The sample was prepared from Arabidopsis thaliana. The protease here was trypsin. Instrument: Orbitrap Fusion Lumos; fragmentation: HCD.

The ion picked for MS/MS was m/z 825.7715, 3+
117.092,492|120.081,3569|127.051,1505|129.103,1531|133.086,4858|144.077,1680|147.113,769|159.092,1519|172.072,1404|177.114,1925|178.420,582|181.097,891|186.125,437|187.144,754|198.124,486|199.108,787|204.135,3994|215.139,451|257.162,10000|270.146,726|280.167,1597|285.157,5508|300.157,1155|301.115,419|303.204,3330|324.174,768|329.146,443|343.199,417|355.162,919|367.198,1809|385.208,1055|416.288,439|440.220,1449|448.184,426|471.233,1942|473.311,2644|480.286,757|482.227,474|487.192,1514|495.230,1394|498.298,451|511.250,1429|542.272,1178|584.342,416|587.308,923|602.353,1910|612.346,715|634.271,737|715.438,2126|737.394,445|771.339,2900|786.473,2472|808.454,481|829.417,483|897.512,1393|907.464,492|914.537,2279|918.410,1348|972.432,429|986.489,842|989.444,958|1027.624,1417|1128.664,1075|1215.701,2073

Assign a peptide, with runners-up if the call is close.
  (cam)-NIWANDFAASLSTLQALEGIVGK	probable

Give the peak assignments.
257.162,a_2
285.157,b_2
204.135,y_2
120.081,immonium F
303.204,y_3
771.339,b_6
473.311,y_5
786.473,y_8
914.537,y_9
715.438,y_7
1215.701,y_12
471.233,b_3
602.353,y_6
144.077,a_1
129.103,y_1-H2O
159.092,immonium W
487.192,int(WAND)
1027.624,y_10
172.072,b_1
897.512,y_9-NH3
918.410,b_7
542.272,b_4
300.157,int(LEG)
1128.664,y_11
989.444,b_8
147.113,y_1
187.144,int(TL-CO)
215.139,int(TL)
416.288,y_4
186.125,y_2-H2O
972.432,b_8-NH3
448.184,int(ANDF)
301.115,int(AND)
343.199,int(TLQ)
584.342,y_6-H2O

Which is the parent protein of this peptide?
5-methyltetrahydropteroyltriglutamate--homocysteine methyltransferase 1 (MS1, O50008), residues 297 to 319; it is shared, with other genes numbering 1.

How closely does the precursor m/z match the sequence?
The m/z calculates to 825.7675, so the error is +4.9 ppm.

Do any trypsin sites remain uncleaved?
None were missed.